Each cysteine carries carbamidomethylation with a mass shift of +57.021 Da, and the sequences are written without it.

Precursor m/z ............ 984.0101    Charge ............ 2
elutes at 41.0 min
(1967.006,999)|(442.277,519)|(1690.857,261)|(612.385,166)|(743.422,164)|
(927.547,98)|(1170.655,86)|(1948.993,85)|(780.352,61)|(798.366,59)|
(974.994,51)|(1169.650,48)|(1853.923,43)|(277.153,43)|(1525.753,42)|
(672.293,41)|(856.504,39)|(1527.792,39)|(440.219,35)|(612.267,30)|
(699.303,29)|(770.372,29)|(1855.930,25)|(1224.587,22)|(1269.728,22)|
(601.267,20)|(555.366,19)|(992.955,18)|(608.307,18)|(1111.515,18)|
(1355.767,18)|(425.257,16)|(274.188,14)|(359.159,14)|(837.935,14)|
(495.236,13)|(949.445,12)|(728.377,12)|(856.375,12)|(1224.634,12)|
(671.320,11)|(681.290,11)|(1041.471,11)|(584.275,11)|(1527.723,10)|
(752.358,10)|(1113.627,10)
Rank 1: LYYN(+0.98)GSVGGQAIMGIPAVR
Estimated probability: 98%
Competing matches: none in contention
Elemental formula: C88H139N23O26S
Explained intensity: 87%
Bond coverage: 13 of 18
Taxon: Caulobacter vibrioides
Precursor neutral mass: 1966.006 Da
Peak labels:
(1967.006,999) "precursor"|(442.277,519) "y4"|(1690.857,261) "y17"|(612.385,166) "y6"|(743.422,164) "y7"|
(927.547,98) "y9"|(1170.655,86) "?"|(1948.993,85) "?"|(780.352,61) "b7-H2O"|(798.366,59) "b7"|
(974.994,51) "precursor-H2O 2+"|(1169.650,48) "y12"|(1853.923,43) "y18"|(277.153,43) "b2"|(1525.753,42) "b15"|
(672.293,41) "?"|(856.504,39) "y8"|(1527.792,39) "y16"|(440.219,35) "b3"|(612.267,30) "b5"|
(699.303,29) "b6"|(770.372,29) "a7"|(1855.930,25) "?"|(1224.587,22) "b12"|(1269.728,22) "?"|
(601.267,20) "?"|(555.366,19) "y5"|(992.955,18) "?"|(608.307,18) "?"|(1111.515,18) "b11"|
(1355.767,18) "y14"|(425.257,16) "y4-NH3"|(274.188,14) "y2"|(359.159,14) "int N(+0.98)GSV"|(837.935,14) "?"|
(495.236,13) "?"|(949.445,12) "?"|(728.377,12) "?"|(856.375,12) "?"|(1224.634,12) "?"|
(671.320,11) "?"|(681.290,11) "b6-H2O"|(1041.471,11) "?"|(584.275,11) "a5"|(1527.723,10) "?"|
(752.358,10) "?"|(1113.627,10) "?"

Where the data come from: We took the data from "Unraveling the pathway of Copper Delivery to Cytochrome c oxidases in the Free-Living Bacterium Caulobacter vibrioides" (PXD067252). This sample is of Caulobacter vibrioides NA1000 origin. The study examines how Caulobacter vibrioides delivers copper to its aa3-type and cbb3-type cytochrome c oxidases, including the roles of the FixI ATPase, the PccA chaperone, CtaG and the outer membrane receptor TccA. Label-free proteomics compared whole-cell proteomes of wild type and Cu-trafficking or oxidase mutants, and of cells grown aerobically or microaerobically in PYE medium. Sample conditions: strain: NA1000; material: whole cells. Protein digestion was performed with trypsin. For these measurements the instrument was timsTOF Pro.